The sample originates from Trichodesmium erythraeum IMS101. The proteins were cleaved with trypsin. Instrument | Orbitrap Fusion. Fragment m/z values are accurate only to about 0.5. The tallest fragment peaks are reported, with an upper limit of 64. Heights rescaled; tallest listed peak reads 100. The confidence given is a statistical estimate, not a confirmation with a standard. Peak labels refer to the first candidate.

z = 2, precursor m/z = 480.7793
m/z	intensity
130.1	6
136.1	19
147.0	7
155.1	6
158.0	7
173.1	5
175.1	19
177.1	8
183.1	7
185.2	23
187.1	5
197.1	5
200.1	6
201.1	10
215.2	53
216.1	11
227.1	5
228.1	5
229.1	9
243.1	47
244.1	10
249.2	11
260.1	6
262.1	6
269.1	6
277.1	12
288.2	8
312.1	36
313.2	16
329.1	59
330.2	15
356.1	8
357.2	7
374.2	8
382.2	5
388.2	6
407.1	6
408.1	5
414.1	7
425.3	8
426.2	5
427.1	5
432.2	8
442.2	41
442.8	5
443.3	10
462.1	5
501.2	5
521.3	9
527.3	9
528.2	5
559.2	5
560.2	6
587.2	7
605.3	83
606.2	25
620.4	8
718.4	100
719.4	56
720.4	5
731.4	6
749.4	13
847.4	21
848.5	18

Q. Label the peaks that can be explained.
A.
136.1 → Imm-Y
158.0 → y1-NH3
175.1 → y1
215.2 → a2
243.1 → b2
312.1 → y3-NH3
329.1 → y3
356.1 → b3
425.3 → y4-NH3
442.2 → y4
501.2 → b4-H2O
605.3 → y5
606.2 → y5 iso1
718.4 → y6
719.4 → y6 iso1
847.4 → y7

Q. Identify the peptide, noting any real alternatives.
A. LELYLPGR (almost certain, 99%)